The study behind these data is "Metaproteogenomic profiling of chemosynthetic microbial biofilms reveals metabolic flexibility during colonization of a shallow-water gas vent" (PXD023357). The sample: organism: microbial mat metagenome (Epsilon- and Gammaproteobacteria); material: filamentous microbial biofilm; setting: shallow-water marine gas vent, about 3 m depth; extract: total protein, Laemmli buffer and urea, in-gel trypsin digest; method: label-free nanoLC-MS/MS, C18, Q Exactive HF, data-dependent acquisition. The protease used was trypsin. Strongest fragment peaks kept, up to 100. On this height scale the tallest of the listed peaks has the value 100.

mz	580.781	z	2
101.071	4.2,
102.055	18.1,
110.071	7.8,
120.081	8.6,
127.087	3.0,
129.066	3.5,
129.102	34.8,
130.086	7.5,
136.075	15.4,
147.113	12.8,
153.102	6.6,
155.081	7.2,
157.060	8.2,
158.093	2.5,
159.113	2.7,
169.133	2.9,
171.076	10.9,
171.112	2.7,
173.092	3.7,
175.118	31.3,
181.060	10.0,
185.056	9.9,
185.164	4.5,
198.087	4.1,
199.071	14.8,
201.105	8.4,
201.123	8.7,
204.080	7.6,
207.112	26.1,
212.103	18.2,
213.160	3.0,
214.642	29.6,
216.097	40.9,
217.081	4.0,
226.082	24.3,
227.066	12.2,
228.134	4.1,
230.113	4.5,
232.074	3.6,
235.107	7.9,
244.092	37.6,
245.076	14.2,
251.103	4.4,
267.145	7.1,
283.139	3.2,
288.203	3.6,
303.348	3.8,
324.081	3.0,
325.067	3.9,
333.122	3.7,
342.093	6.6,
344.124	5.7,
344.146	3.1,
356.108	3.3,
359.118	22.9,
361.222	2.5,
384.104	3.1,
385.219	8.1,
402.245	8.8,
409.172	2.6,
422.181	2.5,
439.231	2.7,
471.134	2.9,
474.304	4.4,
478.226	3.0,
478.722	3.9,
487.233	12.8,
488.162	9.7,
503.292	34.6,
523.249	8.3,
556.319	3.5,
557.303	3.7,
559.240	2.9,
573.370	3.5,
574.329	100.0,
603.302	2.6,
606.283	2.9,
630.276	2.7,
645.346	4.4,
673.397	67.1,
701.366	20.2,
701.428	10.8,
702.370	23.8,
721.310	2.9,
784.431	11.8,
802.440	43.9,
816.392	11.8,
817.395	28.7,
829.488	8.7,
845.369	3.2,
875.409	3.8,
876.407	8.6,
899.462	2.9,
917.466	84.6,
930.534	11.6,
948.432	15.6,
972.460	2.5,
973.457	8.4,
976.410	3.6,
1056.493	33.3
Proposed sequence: NEDEVATNIR, almost certain, 99%
Modified residues: none
Molecular formula: C46H77N15O20
Monoisotopic mass: 1159.5469 Da
Explained intensity: 51%
Bonds covered: 8 of 9
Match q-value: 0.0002
Neutral mass: 1159.547 Da
Order taken from the database: N1-E2
Peak labels: 574.329 = y5, 917.466 = y8, 673.397 = y6, 802.440 = y7, 216.097 = a2, 244.092 = b2, 503.292 = y4, 175.118 = y1, 226.082 = b2-H2O, 359.118 = b3, 102.055 = imm(E), 245.076 = int ED, 227.066 = b2-NH3, 784.431 = y7-H2O, 488.162 = b4, 402.245 = y3, 385.219 = y3-NH3, 155.081 = int AT-H2O, 342.093 = b3-NH3, 228.134 = int NI, 217.081 = int ED-CO, 173.092 = int AT, 557.303 = y5-NH3, 288.203 = y2, 556.319 = y5-H2O, 344.146 = int DEV, 471.134 = b4-NH3, 899.462 = y8-H2O, 171.112 = int VA, 158.093 = y1-NH3